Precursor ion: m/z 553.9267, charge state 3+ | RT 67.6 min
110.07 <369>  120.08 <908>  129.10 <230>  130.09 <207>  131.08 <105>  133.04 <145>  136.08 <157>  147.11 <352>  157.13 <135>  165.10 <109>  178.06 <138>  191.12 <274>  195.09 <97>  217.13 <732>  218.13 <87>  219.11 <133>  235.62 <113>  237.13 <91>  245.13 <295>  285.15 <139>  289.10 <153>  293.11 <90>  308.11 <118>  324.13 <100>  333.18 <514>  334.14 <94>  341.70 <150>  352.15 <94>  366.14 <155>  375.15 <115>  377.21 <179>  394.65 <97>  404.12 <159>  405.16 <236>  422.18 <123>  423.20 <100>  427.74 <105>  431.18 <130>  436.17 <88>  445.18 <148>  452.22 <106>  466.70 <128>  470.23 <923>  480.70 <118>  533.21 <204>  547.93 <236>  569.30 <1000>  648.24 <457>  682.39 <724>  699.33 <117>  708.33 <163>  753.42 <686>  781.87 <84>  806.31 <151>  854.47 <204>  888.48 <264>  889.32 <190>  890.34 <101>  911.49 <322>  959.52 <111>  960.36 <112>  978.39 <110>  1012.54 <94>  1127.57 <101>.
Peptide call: PFC[Carbamidomethyl]QDTGTAIVHGEK
Confidence: 99%
PTMs: carbamidomethylation on C3; Monoisotopic mass: 1658.7723 Da; Precursor mass error: -8.4 ppm; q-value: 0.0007; Peptide ends: one end was not made by the enzyme; Order taken from the database: G13-E14
Assigned peaks: y5 = 569.30, y4 = 470.23, Imm-F = 120.08, a2 = 217.13, y6 = 682.39, y7 = 753.42, y3 = 333.18, b5 = 648.24, Imm-H = 110.07, y1 = 147.11, y9 = 911.49, b2 = 245.13, b3 = 405.16, precursor-H2O^3+ = 547.93, y1-H2O = 129.10, y1-NH3 = 130.09, b4 = 533.21, y8 = 854.47, y7^2+ = 377.21, y13^2+ = 708.33, internal C[Carbamidomethyl]QD = 404.12, internal C[Carbamidomethyl]Q = 289.10, b7 = 806.31, y6^2+ = 341.70, Imm-C(cam) = 133.04, y5^2+ = 285.15, internal FC[Carbamidomethyl] = 308.11, y13-H2O^2+ = 699.33, internal DTGT = 375.15, y4^2+ = 235.62, b9 = 978.39, y4-H2O = 452.22, y8^2+ = 427.74, b8-NH3 = 890.34, y11 = 1127.57, internal HGE = 324.13, internal VHGE = 423.20, internal HG = 195.09, y10 = 1012.54, internal VH = 237.13, y14^2+ = 781.87

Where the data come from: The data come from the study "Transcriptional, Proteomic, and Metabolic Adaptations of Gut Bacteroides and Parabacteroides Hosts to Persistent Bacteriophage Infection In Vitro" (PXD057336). The protease here was trypsin. Instrument: Orbitrap Exploris 480 (fragmentation by HCD).